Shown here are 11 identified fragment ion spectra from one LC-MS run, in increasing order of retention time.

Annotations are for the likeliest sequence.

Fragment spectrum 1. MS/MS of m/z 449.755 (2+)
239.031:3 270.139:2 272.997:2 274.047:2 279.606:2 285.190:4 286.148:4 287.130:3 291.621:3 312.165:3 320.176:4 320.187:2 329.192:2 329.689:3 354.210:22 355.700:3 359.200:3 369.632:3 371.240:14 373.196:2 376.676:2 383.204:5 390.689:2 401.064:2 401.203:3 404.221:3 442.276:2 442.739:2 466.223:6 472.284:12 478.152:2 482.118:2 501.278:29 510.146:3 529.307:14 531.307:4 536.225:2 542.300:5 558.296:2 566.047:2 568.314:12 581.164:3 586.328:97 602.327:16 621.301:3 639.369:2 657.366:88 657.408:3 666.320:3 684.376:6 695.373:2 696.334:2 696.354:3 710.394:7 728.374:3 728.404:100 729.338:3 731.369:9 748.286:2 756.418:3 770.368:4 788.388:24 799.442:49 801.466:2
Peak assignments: 354.21 -> y3-NH3; 355.70 -> y8-H2O²⁺; 371.24 -> y3; 472.28 -> y4; 529.31 -> y5; 568.31 -> y6-H2O; 586.33 -> y6; 657.37 -> y7; 710.39 -> y8-H2O; 728.40 -> y8; 799.44 -> y9
Sequence: VAAAGGTPVR
Match probability: 99%
Bond coverage: 7 of 9
Protein: TolB protein (CCNA_00115, A0A0H3C2S9)

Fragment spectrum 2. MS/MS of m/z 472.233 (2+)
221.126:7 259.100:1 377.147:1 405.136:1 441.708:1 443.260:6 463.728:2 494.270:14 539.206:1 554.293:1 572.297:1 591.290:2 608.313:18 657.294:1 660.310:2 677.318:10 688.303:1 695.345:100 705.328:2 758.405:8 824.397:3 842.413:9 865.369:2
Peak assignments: 221.13 -> a2; 463.73 -> precursor-NH3²⁺; 494.27 -> y4; 591.29 -> y5-NH3; 608.31 -> y5; 695.35 -> y6; 824.40 -> y7-H2O; 842.41 -> y7
Sequence: TFSNGYVR
Match probability: 99%
Bond coverage: 4 of 7
Protein: TonB-dependent receptor (CCNA_03249, A0A0H3CBW4)

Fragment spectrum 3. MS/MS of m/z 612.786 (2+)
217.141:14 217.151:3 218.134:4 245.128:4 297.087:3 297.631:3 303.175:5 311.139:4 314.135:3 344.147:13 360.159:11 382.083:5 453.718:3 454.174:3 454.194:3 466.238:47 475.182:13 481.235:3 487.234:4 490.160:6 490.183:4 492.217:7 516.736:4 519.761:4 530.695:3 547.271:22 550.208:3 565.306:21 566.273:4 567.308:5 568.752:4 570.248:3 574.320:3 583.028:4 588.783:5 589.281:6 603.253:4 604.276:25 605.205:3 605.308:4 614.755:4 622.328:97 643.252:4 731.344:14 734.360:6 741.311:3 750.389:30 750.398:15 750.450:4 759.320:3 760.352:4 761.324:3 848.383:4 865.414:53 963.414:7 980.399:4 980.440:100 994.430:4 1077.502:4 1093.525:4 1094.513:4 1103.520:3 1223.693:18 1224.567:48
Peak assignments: 245.13 -> b2; 360.16 -> b3; 565.31 -> y4; 604.28 -> precursor-NH3²⁺; 605.31 -> y5-NH3; 622.33 -> y5; 848.38 -> y7-NH3; 865.41 -> y7; 963.41 -> y8-NH3; 980.44 -> y8; 1077.50 -> y9; 1224.57 -> precursor
Sequence: FPDQDGFDRK
Match probability: 95%
Bond coverage: 5 of 9
Protein: 4-hydroxybenzoate 3-monooxygenase (CCNA_02487, A0A0H3CAS6)

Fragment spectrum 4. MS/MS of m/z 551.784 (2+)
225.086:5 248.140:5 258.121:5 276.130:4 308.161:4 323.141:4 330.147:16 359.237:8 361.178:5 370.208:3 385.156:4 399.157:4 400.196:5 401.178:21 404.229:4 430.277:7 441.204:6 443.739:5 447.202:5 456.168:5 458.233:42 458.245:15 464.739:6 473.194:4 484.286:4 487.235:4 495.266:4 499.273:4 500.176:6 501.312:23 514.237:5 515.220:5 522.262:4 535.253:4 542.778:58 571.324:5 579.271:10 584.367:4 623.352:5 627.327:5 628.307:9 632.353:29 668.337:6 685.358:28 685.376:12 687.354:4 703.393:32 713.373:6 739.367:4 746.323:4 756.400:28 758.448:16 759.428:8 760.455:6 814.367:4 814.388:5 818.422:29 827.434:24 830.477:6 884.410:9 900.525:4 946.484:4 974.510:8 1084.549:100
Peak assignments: 248.14 -> a2; 258.12 -> b2-H2O; 276.13 -> b2; 330.15 -> b3-NH3; 361.18 -> y3; 370.21 -> int AANL; 400.20 -> b4-H2O; 401.18 -> b4-NH3; 441.20 -> y4-NH3; 458.23 -> y4; 514.24 -> b5-H2O; 515.22 -> b5-NH3; 542.78 -> precursor-H2O²⁺; 571.32 -> y5; 627.33 -> b6-H2O; 628.31 -> b6-NH3; 668.34 -> y6-NH3; 685.36 -> y6; 739.37 -> y7-NH3; 756.40 -> y7; 827.43 -> y8; 974.51 -> y9
Sequence: QFAANLPADR
Match probability: 99%
Bond coverage: 7 of 9
Protein: Ribosomal RNA small subunit methyltransferase H (rsmH, B8H0A2)
Likely interfering peptide: ASQDAMAALAR [z=2] - 359.24 -> y3; 430.28 -> y4; 473.19 -> b5; 501.31 -> y5; 632.35 -> y6; 703.39 -> y7

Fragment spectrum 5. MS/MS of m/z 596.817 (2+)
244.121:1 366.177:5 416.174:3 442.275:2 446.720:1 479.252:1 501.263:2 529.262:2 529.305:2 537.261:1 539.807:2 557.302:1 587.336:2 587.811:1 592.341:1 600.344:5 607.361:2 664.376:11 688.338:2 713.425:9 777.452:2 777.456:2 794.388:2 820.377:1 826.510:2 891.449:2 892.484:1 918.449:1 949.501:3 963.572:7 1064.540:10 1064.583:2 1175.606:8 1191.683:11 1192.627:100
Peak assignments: 416.17 -> b4; 442.28 -> y4-H2O; 501.26 -> a5; 529.26 -> b5; 587.81 -> precursor-H2O²⁺; 607.36 -> y5; 664.38 -> y6; 777.46 -> y7; 820.38 -> b8; 892.48 -> y8; 949.50 -> y9; 1064.54 -> y10; 1192.63 -> precursor
Sequence: KDGDIGFSVVR
Match probability: 99%
Bond coverage: 7 of 10
Protein: 4-hydroxy-tetrahydrodipicolinate reductase (dapB, Q9A2L1)

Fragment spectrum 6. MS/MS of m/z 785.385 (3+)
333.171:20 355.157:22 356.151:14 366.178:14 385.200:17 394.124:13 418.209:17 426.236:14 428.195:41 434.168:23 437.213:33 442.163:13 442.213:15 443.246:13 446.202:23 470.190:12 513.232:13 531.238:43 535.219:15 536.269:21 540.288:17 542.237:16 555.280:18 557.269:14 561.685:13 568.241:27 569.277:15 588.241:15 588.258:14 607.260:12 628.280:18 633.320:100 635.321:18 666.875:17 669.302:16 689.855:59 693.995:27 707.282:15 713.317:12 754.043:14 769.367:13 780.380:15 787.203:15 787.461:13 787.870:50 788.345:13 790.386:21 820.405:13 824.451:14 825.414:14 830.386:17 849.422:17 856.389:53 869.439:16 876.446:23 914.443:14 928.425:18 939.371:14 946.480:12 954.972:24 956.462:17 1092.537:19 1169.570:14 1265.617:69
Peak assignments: 418.21 -> a5; 428.20 -> b5-H2O; 446.20 -> b5; 633.32 -> y13²⁺; 689.86 -> y14²⁺; 769.37 -> y7; 825.41 -> y17²⁺; 856.39 -> y8; 954.97 -> b21²⁺; 1092.54 -> y23²⁺; 1265.62 -> y13
Sequence: VASGMSATAAEIPGLAASADHAEAR
Match probability: 90%
Bond coverage: 8 of 24
Protein: Enoyl-CoA hydratase/isomerase (CCNA_03180, A0A0H3CBM9)

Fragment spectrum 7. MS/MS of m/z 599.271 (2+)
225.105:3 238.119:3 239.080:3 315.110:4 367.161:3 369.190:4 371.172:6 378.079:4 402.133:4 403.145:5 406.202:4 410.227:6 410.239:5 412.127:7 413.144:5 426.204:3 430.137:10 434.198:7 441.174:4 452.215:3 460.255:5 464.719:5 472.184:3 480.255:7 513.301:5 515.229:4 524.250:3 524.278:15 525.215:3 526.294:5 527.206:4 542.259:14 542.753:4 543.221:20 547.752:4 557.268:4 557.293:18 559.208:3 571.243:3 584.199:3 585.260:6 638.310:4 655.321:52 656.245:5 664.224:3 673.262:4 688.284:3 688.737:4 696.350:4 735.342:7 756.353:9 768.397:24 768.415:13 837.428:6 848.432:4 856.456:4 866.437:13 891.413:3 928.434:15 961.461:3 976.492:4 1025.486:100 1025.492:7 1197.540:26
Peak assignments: 315.11 -> int GPC(+57.02); 371.17 -> int PC(+57.02)L; 406.20 -> y3-NH3; 412.13 -> b4-H2O; 430.14 -> b4; 464.72 -> y7²⁺; 515.23 -> a5; 524.28 -> y4; 525.22 -> b5-H2O; 543.22 -> b5; 655.32 -> y5; 656.25 -> b6-H2O; 928.43 -> y7; 1025.49 -> y8; 1197.54 -> precursor
Sequence: DGPC(+57.02)LMTFTR
Match probability: 99%
Bond coverage: 5 of 9
Protein: DUF2939 domain-containing protein (CCNA_00039, A0A0H3C4C3)

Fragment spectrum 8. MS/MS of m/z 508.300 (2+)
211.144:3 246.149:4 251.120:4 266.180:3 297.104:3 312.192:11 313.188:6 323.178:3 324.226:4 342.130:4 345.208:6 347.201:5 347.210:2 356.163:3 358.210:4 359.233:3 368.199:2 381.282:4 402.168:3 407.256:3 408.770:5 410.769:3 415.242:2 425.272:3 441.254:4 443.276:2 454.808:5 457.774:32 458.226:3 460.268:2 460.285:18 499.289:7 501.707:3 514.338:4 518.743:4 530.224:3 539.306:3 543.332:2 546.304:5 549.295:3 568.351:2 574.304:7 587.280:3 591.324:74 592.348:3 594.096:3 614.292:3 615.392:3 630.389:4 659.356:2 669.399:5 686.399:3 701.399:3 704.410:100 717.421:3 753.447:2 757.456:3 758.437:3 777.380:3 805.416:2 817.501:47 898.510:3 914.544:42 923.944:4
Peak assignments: 211.14 -> int PI; 312.19 -> b3; 324.23 -> int PIL; 347.20 -> y3; 407.26 -> b4-H2O; 425.27 -> b4; 457.77 -> y8²⁺; 460.29 -> y4; 499.29 -> precursor-H2O²⁺; 568.35 -> int PILML; 574.30 -> y5-NH3; 591.32 -> y5; 669.40 -> b6; 686.40 -> y6-H2O; 704.41 -> y6; 817.50 -> y7; 914.54 -> y8
Sequence: TPILMLTAR
Match probability: 99%
Bond coverage: 6 of 8
Protein: Two-component response regulator petR (CCNA_03026, A0A0H3CC56)

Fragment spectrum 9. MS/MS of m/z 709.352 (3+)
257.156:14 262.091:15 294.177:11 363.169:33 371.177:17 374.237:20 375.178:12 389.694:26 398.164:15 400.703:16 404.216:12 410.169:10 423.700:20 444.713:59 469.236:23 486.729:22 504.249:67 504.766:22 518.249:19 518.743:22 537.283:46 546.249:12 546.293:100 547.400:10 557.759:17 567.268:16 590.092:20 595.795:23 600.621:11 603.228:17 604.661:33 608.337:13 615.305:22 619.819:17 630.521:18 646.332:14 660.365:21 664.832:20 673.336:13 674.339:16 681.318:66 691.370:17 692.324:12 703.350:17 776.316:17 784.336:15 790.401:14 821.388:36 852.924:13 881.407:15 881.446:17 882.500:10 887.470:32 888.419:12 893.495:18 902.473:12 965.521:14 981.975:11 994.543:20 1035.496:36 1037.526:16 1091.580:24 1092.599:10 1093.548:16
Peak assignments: 371.18 -> b7²⁺; 398.16 -> int PGQD; 404.22 -> y3; 410.17 -> int DFF; 444.71 -> b8²⁺; 518.25 -> b9²⁺; 537.28 -> y9-H2O²⁺; 546.29 -> y9²⁺; 557.76 -> b10-H2O²⁺; 567.27 -> y4; 619.82 -> y10²⁺; 664.83 -> b12-H2O²⁺; 681.32 -> y5; 703.35 -> precursor-H2O³⁺; 852.92 -> b15-H2O²⁺; 881.45 -> y7; 888.42 -> b8; 981.98 -> b17-NH3²⁺; 1035.50 -> b9; 1091.58 -> y9
Sequence: SQKPGQDFFPLTVNYQEK
Match probability: 90%
Bond coverage: 7 of 17
Protein: Polyribonucleotide nucleotidyltransferase (pnp, B8GWZ0)

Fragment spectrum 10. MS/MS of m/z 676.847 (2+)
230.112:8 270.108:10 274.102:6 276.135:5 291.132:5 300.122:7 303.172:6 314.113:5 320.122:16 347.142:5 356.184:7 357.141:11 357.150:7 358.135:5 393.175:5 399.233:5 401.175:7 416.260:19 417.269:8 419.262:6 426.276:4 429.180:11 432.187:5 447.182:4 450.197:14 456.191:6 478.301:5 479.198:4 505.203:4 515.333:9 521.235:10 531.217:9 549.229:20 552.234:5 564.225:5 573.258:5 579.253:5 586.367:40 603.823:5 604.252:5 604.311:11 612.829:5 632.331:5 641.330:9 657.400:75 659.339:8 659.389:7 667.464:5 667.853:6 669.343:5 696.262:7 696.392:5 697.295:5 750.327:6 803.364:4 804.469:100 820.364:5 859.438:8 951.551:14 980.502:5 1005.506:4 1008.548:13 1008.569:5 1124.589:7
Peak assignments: 230.11 -> b3; 274.10 -> int GTD; 303.17 -> y2; 320.12 -> int DGF; 399.23 -> y3-NH3; 416.26 -> y3; 515.33 -> y4; 521.24 -> a6; 531.22 -> b6-H2O; 549.23 -> b6; 586.37 -> y5; 603.82 -> y11-H2O²⁺; 604.31 -> y11-NH3²⁺; 612.83 -> y11²⁺; 632.33 -> y12-H2O²⁺; 641.33 -> y12²⁺; 657.40 -> y6; 667.85 -> precursor-H2O²⁺; 804.47 -> y7; 820.36 -> b9-H2O; 951.55 -> y8; 1008.57 -> y9
Sequence: AGTDGFFAAVLQR
Match probability: 99%
Bond coverage: 11 of 12
Protein: tRNA/rRNA methyltransferase (CCNA_01691, A0A0H3C8K3)

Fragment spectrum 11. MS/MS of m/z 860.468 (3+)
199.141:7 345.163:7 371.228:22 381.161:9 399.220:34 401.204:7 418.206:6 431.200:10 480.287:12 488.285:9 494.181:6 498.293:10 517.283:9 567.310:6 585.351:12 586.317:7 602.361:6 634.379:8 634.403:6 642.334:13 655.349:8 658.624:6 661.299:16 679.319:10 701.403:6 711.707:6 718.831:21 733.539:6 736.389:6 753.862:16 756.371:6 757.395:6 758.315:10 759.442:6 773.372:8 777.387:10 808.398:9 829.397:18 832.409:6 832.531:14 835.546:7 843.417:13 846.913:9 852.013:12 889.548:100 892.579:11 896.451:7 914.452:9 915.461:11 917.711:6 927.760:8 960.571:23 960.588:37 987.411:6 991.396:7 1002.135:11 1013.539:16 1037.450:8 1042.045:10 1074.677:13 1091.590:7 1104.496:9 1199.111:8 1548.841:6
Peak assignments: 371.23 -> a4; 399.22 -> b4; 401.20 -> int DVVS; 480.29 -> b5-H2O; 488.29 -> int NFIL; 498.29 -> b5; 567.31 -> b6-H2O; 634.40 -> y5; 642.33 -> b7; 832.53 -> y7; 843.42 -> b10; 889.55 -> y8; 896.45 -> b11-H2O; 914.45 -> b11; 960.59 -> y9; 1013.54 -> b12; 1548.84 -> y15-H2O
Sequence: AIDVVSGGGSAVYGSDAIAGVVNFILK
Match probability: 90%
Bond coverage: 10 of 26
Protein: TonB-dependent receptor (CCNA_02910, A0A0H3CBS1)

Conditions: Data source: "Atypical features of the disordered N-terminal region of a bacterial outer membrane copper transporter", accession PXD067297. Sample from Caulobacter vibrioides NA1000. Digestion was done with trypsin. Run on timsTOF Pro.